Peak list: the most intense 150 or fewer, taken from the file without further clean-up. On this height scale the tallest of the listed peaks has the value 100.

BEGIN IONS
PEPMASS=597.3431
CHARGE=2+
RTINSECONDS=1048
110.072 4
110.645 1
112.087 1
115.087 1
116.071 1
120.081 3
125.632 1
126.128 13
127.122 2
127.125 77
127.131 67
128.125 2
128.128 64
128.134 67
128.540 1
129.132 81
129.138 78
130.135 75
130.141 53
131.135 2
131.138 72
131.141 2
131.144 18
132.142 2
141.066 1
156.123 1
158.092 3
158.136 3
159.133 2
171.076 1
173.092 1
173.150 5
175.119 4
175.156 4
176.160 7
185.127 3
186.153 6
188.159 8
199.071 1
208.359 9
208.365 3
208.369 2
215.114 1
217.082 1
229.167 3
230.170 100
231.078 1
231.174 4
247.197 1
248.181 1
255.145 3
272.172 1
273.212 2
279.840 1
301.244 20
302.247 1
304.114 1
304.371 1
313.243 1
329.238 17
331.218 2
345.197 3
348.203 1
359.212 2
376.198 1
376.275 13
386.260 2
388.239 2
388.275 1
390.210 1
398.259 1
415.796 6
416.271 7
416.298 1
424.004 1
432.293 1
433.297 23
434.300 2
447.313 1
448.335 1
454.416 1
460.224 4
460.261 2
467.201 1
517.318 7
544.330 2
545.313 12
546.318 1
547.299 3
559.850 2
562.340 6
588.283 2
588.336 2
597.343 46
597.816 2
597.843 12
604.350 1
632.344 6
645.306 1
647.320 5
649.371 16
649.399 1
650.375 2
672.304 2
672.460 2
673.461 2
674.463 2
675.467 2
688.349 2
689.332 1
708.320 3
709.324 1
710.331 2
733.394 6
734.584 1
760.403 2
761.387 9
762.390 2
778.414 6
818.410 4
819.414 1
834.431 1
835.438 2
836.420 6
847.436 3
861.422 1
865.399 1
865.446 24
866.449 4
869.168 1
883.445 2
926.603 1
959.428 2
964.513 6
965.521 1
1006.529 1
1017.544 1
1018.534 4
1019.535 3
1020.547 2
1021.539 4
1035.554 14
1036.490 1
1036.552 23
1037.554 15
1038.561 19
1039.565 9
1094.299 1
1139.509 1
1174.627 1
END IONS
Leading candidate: (tmt)-VSESEGK(tmt) (prob. 0.99)
Modified residues: a TMT 6/10/11-plex tag on the N-terminus and a TMT 6/10/11-plex tag on K7
Monoisotopic mass: 1192.6705 Da
Precursor error: +0.9 ppm
Matched intensity: 78%
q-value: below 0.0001
Protein match: Oxysterol-binding protein-related protein 11 (OSBPL11, Q9BXB4)
Location: 12-18
Organism: Homo sapiens
Residues the ladder does not order: none
Peak annotations: 126.128 reporter, 127.122 reporter, 127.125 reporter, 127.131 reporter, 128.125 reporter, 128.128 reporter, 128.134 reporter, 129.132 reporter, 129.138 reporter, 130.135 reporter, 130.141 reporter, 131.135 reporter, 131.138 reporter, 131.141 reporter, 131.144 reporter, 132.142 reporter iso1, 230.170 whole tag, 231.174 whole tag iso1, 301.244 a(1), 302.247 a(1) iso1, 304.114 internal SES, 329.238 b(1), 376.275 y(1), 388.275 a(2), 398.259 b(2)-H2O, 416.271 b(2), 433.297 y(2), 434.300 y(2) iso1, 517.318 a(3), 544.330 y(3)-H2O, 545.313 b(3), 546.318 b(3) iso1, 562.340 y(3), 588.336 prec-H2O²⁺, 597.343 prec²⁺, 597.843 prec²⁺ iso1, 604.350 a(4), 632.344 b(4), 649.371 y(4), 650.375 y(4) iso1, 733.394 a(5), 760.403 y(5)-H2O, 761.387 b(5), 762.390 b(5) iso1, 778.414 y(5), 818.410 b(6), 819.414 b(6) iso1, 847.436 y(6)-H2O, 865.446 y(6), 866.449 y(6) iso1

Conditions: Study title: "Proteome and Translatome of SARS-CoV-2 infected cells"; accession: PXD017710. This sample is of Homo sapiens origin. Sample details: run type: fraction series; material: cells; fraction: 2. For digestion, trypsin was used. Mass spectrometer Q Exactive HF, fragmentation HCD.